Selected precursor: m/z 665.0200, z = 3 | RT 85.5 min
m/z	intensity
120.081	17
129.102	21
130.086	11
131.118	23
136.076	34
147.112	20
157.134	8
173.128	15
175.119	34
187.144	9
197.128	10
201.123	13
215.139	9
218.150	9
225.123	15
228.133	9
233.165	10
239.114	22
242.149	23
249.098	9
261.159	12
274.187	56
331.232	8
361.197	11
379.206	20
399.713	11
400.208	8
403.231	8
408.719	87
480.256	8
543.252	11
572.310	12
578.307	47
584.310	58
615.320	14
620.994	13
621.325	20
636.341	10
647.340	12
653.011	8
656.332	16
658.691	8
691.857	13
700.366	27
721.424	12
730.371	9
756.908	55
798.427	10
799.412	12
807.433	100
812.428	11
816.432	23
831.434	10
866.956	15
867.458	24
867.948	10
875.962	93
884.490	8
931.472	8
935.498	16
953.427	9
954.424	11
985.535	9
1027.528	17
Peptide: LQHTLQQVLDQREEVR isolated at M+1 [highly likely, 90%]
Modified residues: none
Monoisotopic mass: 1991.0548 Da
Backbone bonds with an ion: 10 of 15
Neutral mass: 1992.038 Da (M+1 peak)
Interpreted peaks: 175.12 = y1, 187.14 = int TL-CO, 197.13 = int TL-H2O, 215.14 = int TL, 225.12 = b2-NH3, 228.13 = int QV, 239.11 = int HT, 242.15 = b2, 274.19 = y2, 379.21 = b3, 399.71 = y6-H2O++, 400.21 = y6-NH3++, 403.23 = y3, 408.72 = y6++, 480.26 = b4, 543.25 = int QREE, 572.31 = y9++, 584.31 = y14+++, 636.34 = y10++, 658.69 = parent-H2O+++, 691.86 = y11-NH3++, 700.37 = y11++, 756.91 = y12++, 798.43 = y6-H2O, 799.41 = y6-NH3, 807.43 = y13++, 816.43 = y6, 866.96 = y14-H2O++, 867.46 = y14-H2O++ iso1, 875.96 = y14++

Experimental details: Sample: Homo sapiens. The peptides result from digestion with trypsin. Fragment ions were generated by HCD.